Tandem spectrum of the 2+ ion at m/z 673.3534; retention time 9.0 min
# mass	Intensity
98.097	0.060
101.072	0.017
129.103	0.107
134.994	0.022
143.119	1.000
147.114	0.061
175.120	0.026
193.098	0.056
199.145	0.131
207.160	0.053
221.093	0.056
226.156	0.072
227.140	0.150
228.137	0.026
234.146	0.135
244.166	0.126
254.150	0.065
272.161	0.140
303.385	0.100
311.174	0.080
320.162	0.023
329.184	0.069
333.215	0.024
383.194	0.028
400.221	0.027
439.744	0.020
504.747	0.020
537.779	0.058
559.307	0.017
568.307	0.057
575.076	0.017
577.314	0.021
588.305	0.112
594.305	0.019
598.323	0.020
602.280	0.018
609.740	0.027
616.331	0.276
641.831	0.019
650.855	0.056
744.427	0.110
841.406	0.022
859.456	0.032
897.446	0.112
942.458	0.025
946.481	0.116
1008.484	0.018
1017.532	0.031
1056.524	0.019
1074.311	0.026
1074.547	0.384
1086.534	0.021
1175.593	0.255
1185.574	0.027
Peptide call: [Carbamidomethyl]-LTGASDKPGEVSK [about even]
Measured neutral mass: 1344.692 Da
Matched peaks:
  147.114 y1+
  234.146 y2+
  333.215 y3+
  616.331 y6+
  744.427 y7+
  859.456 y8+
  946.481 y9+
  1017.532 y10+
  1074.547 y11+
  537.779 y11++
  1175.593 y12+
  588.305 y12++
  272.161 b2+
  329.184 b3+
  400.221 b4+
  602.280 b6+
  129.103 y1-H2O+
  598.323 y6-H2O+
  254.150 b2-H2O+
  311.174 b3-H2O+
  143.119 a1+
  244.166 a2+
  226.156 internal KP
  383.194 internal PGEV

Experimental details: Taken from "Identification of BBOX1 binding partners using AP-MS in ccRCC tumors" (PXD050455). The material is from Homo sapiens. Recorded for this sample: material: cell-derived xenograft tumor; extract: HA-agarose immunoprecipitate, tryptic digest. Protein cleavage by trypsin. MS/MS on Q Exactive HF, fragmentation by HCD.